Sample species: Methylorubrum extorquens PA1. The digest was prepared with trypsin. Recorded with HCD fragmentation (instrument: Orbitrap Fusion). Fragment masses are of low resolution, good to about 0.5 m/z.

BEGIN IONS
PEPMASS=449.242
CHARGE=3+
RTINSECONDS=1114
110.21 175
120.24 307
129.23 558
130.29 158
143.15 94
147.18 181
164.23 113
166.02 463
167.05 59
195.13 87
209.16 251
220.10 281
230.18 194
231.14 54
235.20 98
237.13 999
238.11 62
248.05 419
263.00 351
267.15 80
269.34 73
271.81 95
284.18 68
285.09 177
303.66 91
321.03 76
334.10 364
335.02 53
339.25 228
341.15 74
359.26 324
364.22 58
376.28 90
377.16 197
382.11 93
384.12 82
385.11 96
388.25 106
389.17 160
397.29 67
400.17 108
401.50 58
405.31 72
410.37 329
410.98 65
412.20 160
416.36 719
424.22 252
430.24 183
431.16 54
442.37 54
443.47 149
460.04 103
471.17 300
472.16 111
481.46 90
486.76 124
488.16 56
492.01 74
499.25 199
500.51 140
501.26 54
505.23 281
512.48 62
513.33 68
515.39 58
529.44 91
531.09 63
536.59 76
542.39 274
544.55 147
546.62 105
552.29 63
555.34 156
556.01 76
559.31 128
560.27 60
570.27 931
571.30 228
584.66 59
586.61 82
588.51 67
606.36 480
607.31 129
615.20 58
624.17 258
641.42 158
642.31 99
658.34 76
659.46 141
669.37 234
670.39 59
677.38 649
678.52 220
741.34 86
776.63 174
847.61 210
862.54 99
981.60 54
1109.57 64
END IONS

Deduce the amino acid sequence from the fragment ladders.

Given a precursor m/z of 449.242 and a charge of 3+, the neutral mass equals 1344.704 Da.

With water plus a proton (19.018) as the starting point, the y ladder from the C-terminus reads:
y1 147.18: +128.16 = K/Q
y2 248.05: +100.87 = T
y3 377.16: +129.11 = E
y4 505.23: +128.07 = K/Q
y5 606.36: +101.13 = T
y6 677.38: +71.02 = A
y8 847.61: +170.23 = possibly A + V, or G + L/I (order not shown)
y10 1109.57: +261.96 = possibly D + F, or D + M(+15.99), or M + M, or V + Y (order not shown)
Last y -> MH+ (whole peptide): 236.14 = possibly H + V (order not shown)

b series, reading in from the N-terminus, initial value a proton (1.007):
b2 237.13: +236.12 = possibly H + V (order not shown)
b3 384.12: +146.99 = F
b4 499.25: +115.13 = D
b5 570.27: +71.02 = A
b6 669.37: +99.10 = V

That gives [236.12]FDAVAT(K/Q)ET(K/Q); these steps do not settle the rest.

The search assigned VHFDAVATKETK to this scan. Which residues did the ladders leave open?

VH accounts for the 236.12 gap (calc. 236.127).
Calculated mass 1344.704 Da; observed 1344.704 Da.

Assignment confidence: very strong, 99%
Identified fragments:
mz,ion
237.13,b2
570.27,b5
416.36,y11^3+
677.38,y6
606.36,y5
248.05,y2
120.24,F immonium
505.23,y4
624.17,y11^2+
424.22,y8^2+
209.16,a2
669.37,b6
339.25,y6^2+
571.30,b5 isotope
678.52,y6 isotope
847.61,y8
499.25,b4
377.16,y3
230.18,y2-18
147.18,y1
412.20,b8-18^2+
555.34,y10^2+
443.47,prec-18^3+
607.31,y5 isotope
303.66,y5^2+
384.12,b3
1109.57,y10
552.29,b5-18
670.39,b6 isotope